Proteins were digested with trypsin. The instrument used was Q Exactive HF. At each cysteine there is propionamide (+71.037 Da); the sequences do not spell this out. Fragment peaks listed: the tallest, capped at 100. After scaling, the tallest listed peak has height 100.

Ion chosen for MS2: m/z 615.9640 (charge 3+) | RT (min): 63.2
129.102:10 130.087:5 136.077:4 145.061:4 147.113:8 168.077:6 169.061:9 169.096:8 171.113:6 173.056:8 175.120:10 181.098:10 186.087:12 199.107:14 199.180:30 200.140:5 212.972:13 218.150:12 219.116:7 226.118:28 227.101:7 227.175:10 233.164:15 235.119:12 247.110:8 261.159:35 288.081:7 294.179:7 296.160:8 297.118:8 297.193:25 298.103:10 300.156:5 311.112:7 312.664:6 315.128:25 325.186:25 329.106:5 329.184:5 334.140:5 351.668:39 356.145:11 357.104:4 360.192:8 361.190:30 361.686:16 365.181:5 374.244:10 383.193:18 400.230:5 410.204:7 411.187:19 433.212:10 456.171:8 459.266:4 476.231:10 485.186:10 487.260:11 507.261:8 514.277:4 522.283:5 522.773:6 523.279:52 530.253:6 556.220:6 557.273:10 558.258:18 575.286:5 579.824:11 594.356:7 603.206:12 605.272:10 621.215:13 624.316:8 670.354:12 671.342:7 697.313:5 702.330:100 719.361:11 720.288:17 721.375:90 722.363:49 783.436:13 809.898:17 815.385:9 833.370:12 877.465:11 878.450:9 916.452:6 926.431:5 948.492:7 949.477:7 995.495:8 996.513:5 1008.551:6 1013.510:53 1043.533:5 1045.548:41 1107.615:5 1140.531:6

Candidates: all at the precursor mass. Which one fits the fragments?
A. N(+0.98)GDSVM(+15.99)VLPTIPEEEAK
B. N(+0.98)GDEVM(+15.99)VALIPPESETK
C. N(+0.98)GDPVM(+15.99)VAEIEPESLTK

Best fit: A
b and y ions matched in the spectrum: 14 for A, 3 for B and 5 for C.

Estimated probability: 0.98
Fragment annotation: 702.330 -> y6; 1013.510 -> y9; 351.668 -> y6 2+; 720.288 -> b7; 621.215 -> b6; 218.150 -> y2; 833.370 -> b8; 603.206 -> b6-H2O; 356.145 -> int PEE; 605.272 -> y5; 433.212 -> int SVM(+15.99)V; 485.186 -> int PEEE; 129.102 -> y1-H2O; 476.231 -> y4; 995.495 -> y9-H2O; 173.056 -> b2; 507.261 -> y9 2+; 360.192 -> int M(+15.99)VL; 147.113 -> y1; 456.171 -> b5-H2O; 288.081 -> b3; 916.452 -> y8; 556.220 -> int PEEEA; 334.140 -> int SVM(+15.99); 200.140 -> y2-H2O; 329.184 -> y3-H2O; 130.087 -> y1-NH3; 459.266 -> int VM(+15.99)VL; 357.104 -> b4-H2O; 145.061 -> a2